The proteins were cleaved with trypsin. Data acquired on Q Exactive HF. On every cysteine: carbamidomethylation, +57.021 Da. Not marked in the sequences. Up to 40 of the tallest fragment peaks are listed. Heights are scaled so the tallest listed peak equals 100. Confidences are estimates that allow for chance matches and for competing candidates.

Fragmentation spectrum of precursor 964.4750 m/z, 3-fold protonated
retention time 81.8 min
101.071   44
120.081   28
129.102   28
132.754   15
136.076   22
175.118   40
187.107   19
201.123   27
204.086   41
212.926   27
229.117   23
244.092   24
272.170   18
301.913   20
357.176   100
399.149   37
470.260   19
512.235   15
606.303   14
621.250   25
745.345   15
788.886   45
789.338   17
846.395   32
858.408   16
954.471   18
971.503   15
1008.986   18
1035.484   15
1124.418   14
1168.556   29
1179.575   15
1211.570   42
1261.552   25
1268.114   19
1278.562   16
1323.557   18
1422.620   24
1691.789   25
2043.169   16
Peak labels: {"101.071": "immonium Q", "175.118": "y(1)", "201.123": "a(2)", "229.117": "b(2)", "244.092": "internal DQ", "357.176": "b(3)", "470.260": "b(4)", "606.303": "y(5)", "788.886": "y(14)++", "846.395": "y(15)++", "858.408": "b(8)", "1008.986": "y(18)-NH3++", "1035.484": "y(9)", "1179.575": "y(22)-CH4SO++", "1211.570": "y(22)++", "1261.552": "y(11)-NH3", "1268.114": "y(23)++", "1278.562": "y(11)", "1691.789": "y(15)"}
Match: IDQLSSDVQTLN[+0.9840]AKVDQLSNDVNAM[+15.9949]R (fairly confident)
Calculated mass: 2890.3978 Da; Share of listed intensity explained: 55%; Bonds covered: 10 of 25; Neutral mass: 2890.403 Da